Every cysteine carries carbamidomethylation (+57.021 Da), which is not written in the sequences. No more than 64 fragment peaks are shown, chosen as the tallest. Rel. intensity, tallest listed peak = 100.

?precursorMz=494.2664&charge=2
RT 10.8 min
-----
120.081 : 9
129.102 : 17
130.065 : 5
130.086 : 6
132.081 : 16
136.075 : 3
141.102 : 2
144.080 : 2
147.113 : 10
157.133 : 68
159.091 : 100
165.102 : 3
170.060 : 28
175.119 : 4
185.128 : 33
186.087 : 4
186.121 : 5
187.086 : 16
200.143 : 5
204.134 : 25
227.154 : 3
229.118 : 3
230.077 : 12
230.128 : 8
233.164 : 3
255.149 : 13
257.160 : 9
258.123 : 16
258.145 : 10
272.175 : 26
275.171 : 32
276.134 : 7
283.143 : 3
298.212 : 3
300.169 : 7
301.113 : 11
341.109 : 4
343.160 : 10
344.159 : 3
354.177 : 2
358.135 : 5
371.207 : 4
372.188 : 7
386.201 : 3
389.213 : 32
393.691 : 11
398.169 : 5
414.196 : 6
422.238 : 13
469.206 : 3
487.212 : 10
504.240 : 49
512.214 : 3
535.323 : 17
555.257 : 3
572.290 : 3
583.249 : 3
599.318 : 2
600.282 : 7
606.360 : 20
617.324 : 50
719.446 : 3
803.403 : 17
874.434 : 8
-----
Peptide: LAWIDNAGK (99%)
Formula: C45H70N12O13 | Precursor error: -0.3 ppm | Intensity explained: 74% | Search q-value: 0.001 | Peptide ends: one end was not made by the enzyme | Residues whose order the peaks leave open: none
Explained peaks:
ion	m/z
Imm-W	159.091
a2	157.133
y6	617.324
y5	504.240
b2	185.128
y4	389.213
y3	275.171
internal WI-CO	272.175
y2	204.134
y7	803.403
y1-H2O	129.102
internal AW	258.123
internal DN	230.077
y7-NH3²⁺	393.691
internal DNA	301.113
internal IDN	343.160
y1	147.113
y5-NH3	487.212
y3-NH3	258.145
y3-H2O	257.160
internal AW-CO	230.128
y8	874.434
internal WI	300.169
y4-NH3	372.188
y1-NH3	130.086
internal IDNA	414.196
internal DNAG	358.135
y2-H2O	186.121
b3	371.207
internal NA	186.087
internal ID	229.118
b5	599.318

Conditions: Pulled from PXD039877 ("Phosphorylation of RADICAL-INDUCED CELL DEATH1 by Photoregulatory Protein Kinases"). organism=Arabidopsis thaliana. Enzyme: trypsin. Fragmentation was carried out by HCD, with Q Exactive HF as the instrument.